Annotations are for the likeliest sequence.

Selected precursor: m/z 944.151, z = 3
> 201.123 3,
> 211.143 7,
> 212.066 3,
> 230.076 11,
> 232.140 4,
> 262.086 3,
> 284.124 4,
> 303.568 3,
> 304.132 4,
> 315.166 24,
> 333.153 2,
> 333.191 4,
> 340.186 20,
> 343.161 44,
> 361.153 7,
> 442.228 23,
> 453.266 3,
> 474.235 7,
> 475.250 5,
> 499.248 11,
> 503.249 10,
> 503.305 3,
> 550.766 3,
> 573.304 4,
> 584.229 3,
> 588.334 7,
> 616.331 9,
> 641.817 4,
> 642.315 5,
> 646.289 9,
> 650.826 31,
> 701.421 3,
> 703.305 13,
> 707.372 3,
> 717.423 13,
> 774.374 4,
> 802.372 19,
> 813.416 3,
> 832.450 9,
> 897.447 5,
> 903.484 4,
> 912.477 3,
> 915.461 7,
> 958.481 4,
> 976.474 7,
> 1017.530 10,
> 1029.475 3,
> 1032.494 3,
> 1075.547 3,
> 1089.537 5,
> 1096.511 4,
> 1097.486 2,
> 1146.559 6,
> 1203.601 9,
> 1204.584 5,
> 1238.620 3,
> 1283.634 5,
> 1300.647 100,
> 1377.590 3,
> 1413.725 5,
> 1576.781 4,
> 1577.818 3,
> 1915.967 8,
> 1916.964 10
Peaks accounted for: y2 at 232.14, y3 at 333.19, y7 at 717.42, y8 at 832.45, y9 at 903.48, y10 at 1017.53, y11 at 1146.56, y12 at 1203.60, y13 at 1300.65, y13++ at 650.83, y14 at 1413.73, y14++ at 707.37, y15 at 1576.78, y18 at 1915.97, y18++ at 958.48, b2 at 230.08, b3 at 343.16, b4 at 442.23, b5 at 499.25, b6 at 646.29, b7 at 703.31, b8 at 802.37, b9 at 915.46, y13-NH3 at 1283.63, y13-H2O++ at 641.82, y13-NH3++ at 642.32, b2-H2O at 212.07, b9-H2O at 897.45, a3 at 315.17, a8 at 774.37, IP internal at 211.14, GM(ox)G internal at 262.09, PGE internal at 284.12, VGM(ox) internal at 304.13, PLE internal at 340.19, VGM(ox)G internal at 361.15, IPLE internal at 453.27, PLEY internal at 503.25, PGENAD internal at 584.23, PLEYL internal at 616.33, y18 13C at 1916.96
Assignment: (fo)-SNLVGM(ox)GVIPLEYLPGENADTLGLTGR (confidence 90%)
Modifications: formylation on the N-terminus and oxidation on M6
Chemical formula: C123H200N32O42S
Intensity explained: 85%
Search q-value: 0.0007
From protein: Cytoplasmic aconitate hydratase (ACO1, Q0VCU1)
Organism: Bos taurus

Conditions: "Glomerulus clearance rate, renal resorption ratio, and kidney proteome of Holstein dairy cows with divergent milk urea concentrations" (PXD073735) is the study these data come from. The sample was prepared from Bos taurus. Protein digestion was performed with trypsin. Note that the instrument was Q Exactive HF.